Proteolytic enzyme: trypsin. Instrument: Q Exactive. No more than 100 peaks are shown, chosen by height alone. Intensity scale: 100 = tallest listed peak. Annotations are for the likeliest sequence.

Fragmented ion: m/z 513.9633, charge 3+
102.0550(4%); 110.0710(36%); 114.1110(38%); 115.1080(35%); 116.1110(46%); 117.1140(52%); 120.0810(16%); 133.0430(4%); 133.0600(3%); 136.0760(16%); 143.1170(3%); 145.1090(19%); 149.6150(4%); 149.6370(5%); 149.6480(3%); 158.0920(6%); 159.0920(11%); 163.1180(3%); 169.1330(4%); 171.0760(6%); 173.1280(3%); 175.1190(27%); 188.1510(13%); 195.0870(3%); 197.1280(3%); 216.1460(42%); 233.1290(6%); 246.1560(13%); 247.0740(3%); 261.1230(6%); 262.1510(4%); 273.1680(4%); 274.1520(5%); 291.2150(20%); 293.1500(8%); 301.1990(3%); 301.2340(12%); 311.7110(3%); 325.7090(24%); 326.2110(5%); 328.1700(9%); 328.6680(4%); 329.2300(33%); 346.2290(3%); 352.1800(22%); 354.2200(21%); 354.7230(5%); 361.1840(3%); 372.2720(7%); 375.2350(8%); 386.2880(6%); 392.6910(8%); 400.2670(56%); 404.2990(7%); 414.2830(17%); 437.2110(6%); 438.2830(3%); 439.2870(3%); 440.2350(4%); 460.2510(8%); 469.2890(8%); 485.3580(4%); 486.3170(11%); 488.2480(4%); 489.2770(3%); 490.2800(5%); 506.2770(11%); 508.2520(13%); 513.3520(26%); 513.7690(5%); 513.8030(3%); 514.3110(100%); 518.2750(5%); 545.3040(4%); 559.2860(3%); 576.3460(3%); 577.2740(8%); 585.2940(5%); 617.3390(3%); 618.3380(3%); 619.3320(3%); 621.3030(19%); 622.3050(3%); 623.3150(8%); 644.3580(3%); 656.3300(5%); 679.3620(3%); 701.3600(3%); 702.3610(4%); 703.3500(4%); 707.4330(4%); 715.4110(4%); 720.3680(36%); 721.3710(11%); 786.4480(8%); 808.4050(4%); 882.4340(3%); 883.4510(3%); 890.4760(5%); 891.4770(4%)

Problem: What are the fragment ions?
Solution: y1+ +R at 175.1190, y3+ +AD at 361.1840, y4+ +V at 460.2510, y5+ +Y at 623.3150, y6+ +P at 720.3680, y8+ +GL at 890.4760, b2+ +(+144.10)-VG at 301.1990, b3+ +L at 414.2830, b5++ +VH at 325.7090, b6+ +G at 707.4330, b6++ at 354.2200, y1-NH3+ at 158.0920, y6-H2O+ at 702.3610, a3+ at 386.2880, imm. H at 110.0710, imm. Y at 136.0760, cleaved tag at 145.1090, tag reporter at 114.1110, tag reporter at 115.1080, tag reporter at 116.1110, tag reporter at 117.1140, b5++ 13C at 326.2110, b6++ 13C at 354.7230, y6+ 13C at 721.3710, y8+ 13C at 891.4770

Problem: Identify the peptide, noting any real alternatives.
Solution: (+144.10)-VGLVHGLPYVADR
Estimated confidence: 0.99

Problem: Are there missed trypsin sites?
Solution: No, none.

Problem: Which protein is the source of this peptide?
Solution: Ceramide glucosyltransferase (Ugcg, O88693), residues 165 to 177.

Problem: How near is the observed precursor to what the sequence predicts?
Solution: theoretical_mz=513.9636; error=-0.7 ppm.

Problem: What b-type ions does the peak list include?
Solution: b2, b3, b5 and b6.